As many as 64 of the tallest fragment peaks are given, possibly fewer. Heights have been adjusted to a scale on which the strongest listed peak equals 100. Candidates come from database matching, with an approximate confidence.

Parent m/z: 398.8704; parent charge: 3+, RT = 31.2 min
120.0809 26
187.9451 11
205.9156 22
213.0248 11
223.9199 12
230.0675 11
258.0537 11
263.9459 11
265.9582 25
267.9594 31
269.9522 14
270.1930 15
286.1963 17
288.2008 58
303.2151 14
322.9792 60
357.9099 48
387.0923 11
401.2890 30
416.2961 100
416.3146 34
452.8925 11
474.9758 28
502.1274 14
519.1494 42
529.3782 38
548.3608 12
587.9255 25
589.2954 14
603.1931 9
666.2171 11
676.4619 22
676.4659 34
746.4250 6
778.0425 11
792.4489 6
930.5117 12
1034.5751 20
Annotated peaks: 303.2151 -> y2+; 416.2961 -> y3+; 529.3782 -> y4+; 676.4619 -> y5+; 1034.5751 -> y8+; 519.1494 -> b4+; 666.2171 -> b5+; 258.0537 -> b2-NH3+; 387.0923 -> b3-NH3+; 502.1274 -> b4-NH3+; 120.0809 -> immonium F
Assignment: C[Carbamidomethyl]NEDFILRK
Match confidence: 0.99
Also possible: none close
Molecular formula: C51H83N15O16S
Calculated monoisotopic mass: 1193.5863 Da
Mass error: +2.6 ppm
Explained intensity: 35%
Order not shown by the fragments: N2-D4, R8-K9

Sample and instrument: Proteolytic enzyme: trypsin.